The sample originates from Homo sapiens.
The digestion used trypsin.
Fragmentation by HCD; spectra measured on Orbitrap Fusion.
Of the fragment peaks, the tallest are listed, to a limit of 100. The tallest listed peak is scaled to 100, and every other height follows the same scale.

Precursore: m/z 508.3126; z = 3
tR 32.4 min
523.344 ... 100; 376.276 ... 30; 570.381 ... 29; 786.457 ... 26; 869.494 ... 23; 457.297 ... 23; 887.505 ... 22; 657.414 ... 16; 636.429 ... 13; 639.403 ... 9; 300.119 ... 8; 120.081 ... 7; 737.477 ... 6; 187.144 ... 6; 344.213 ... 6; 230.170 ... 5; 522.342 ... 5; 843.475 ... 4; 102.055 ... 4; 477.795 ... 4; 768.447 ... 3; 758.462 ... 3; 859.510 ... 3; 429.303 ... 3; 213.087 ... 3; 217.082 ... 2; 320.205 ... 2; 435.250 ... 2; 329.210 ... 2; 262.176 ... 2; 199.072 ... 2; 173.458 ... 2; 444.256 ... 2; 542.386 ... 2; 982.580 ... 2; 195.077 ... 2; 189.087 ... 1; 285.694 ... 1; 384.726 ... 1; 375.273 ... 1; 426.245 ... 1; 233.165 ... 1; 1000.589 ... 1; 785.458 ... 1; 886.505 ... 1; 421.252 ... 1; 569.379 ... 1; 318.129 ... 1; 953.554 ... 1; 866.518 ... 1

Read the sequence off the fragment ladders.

The neutral mass is 1521.916 Da for the 3+ precursor at m/z 508.3126.

From the C-terminus, the y series, with water plus one proton (19.018) as its origin:
y1 376.276: +357.258 = K(+229.16)
y2 523.344: +147.068 = F
y3 636.429: +113.085 = L/I
y4 737.477: +101.048 = T
y5 866.518: +129.041 = E
y6 953.554: +87.036 = S
Intact peptide (MH+) less the final y ion: 569.37 = a gap (residues unknown)

b series from the N-terminal end, starting value H+ (1.007):
b1 344.213: +343.206 = N with the terminal +229.16
b2 457.297: +113.084 = L/I
b3 570.381: +113.084 = L/I
b4 657.414: +87.033 = S
b5 786.457: +129.043 = E
b6 887.505: +101.048 = T
b7 1000.589: +113.084 = L/I
From: last b ion; to: whole peptide (MH+ - H2O); difference: 504.32 = a gap consistent with F + K(+229.16)

The assignment is (tmt)-NLLSETIFK(tmt), and calculation gives its mass as 1521.917 Da. These steps cannot tell L from I.

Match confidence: 0.99
Ions assigned: 523.34 [y(2)+]; 376.28 [y(1)+]; 570.38 [b(3)+]; 786.46 [b(5)+]; 869.49 [b(6)-H2O+]; 457.30 [b(2)+]; 887.51 [b(6)+]; 657.41 [b(4)+]; 636.43 [y(3)+]; 639.40 [b(4)-H2O+]; 300.12 [internal-SET-H2O]; 120.08 [F immonium]; 737.48 [y(4)+]; 344.21 [b(1)+]; 230.17 [whole tag]; 102.06 [E immonium]; 768.45 [b(5)-H2O+]; 758.46 [a(5)+]; 859.51 [a(6)+]; 429.30 [a(2)+]; 217.08 [internal-SE]; 262.18 [y(2)++]; 199.07 [internal-SE-H2O]; 542.39 [a(3)+]; 982.58 [b(7)-H2O+]; 189.09 [internal-SE-CO]; 1000.59 [b(7)+]; 318.13 [internal-SET]; 953.55 [y(6)+]; 866.52 [y(5)+]